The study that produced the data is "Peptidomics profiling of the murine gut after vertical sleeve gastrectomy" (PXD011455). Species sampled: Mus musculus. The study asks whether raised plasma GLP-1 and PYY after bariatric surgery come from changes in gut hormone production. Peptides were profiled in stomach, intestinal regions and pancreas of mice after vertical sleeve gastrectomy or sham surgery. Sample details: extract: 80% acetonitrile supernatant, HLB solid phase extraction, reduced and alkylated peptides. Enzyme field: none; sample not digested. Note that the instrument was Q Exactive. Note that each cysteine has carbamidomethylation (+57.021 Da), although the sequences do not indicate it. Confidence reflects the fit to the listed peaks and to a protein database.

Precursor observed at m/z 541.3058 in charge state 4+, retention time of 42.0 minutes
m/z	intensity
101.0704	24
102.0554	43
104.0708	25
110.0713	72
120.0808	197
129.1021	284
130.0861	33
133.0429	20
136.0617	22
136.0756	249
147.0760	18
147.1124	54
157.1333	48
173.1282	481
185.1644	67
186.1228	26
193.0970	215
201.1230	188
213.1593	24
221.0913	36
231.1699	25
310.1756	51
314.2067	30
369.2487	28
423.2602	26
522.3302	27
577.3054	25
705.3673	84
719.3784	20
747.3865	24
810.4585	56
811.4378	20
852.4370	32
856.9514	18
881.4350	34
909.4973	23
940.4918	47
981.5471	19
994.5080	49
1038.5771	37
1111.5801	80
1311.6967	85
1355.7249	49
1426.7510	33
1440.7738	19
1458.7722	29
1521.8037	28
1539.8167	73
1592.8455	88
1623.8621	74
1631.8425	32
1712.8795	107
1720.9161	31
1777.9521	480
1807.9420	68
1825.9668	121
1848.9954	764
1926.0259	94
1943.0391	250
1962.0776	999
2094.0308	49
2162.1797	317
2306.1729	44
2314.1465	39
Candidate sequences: {"SLLAGKVRPSDEVCKVLYK": "very high, 99%"}
Mods: only the fixed ones; Chemical formula: C96H164N26O28S; Precursor error: +0.5 ppm; Intensity explained: 62%; Bond coverage: 13 of 18; Organism: Mus musculus; Precursor neutral mass: 2161.194 Da
Identified fragments:
101.0704	24	n/a
102.0554	43	imm(E)
104.0708	25	n/a
110.0713	72	n/a
120.0808	197	n/a
129.1021	284	y1-H2O
130.0861	33	y1-NH3
133.0429	20	imm(C(cam))
136.0617	22	n/a
136.0756	249	imm(Y)
147.0760	18	y2-NH3++
147.1124	54	y1
157.1333	48	n/a
173.1282	481	a2
185.1644	67	int. VL-CO
186.1228	26	int. GK
193.0970	215	n/a
201.1230	188	b2
213.1593	24	int. VL
221.0913	36	n/a
231.1699	25	n/a
310.1756	51	y2
314.2067	30	b3
369.2487	28	n/a
423.2602	26	y3
522.3302	27	y4
577.3054	25	y9++
705.3673	84	n/a
719.3784	20	n/a
747.3865	24	y12++
810.4585	56	y6
811.4378	20	n/a
852.4370	32	n/a
856.9514	18	n/a
881.4350	34	n/a
909.4973	23	n/a
940.4918	47	n/a
981.5471	19	y17++
994.5080	49	n/a
1038.5771	37	y8
1111.5801	80	n/a
1311.6967	85	n/a
1355.7249	49	n/a
1426.7510	33	n/a
1440.7738	19	n/a
1458.7722	29	n/a
1521.8037	28	n/a
1539.8167	73	n/a
1592.8455	88	y13
1623.8621	74	b15-NH3
1631.8425	32	n/a
1712.8795	107	n/a
1720.9161	31	y14
1777.9521	480	y15
1807.9420	68	n/a
1825.9668	121	n/a
1848.9954	764	y16
1926.0259	94	n/a
1943.0391	250	n/a
1962.0776	999	y17
2094.0308	49	n/a
2162.1797	317	n/a
2306.1729	44	n/a
2314.1465	39	n/a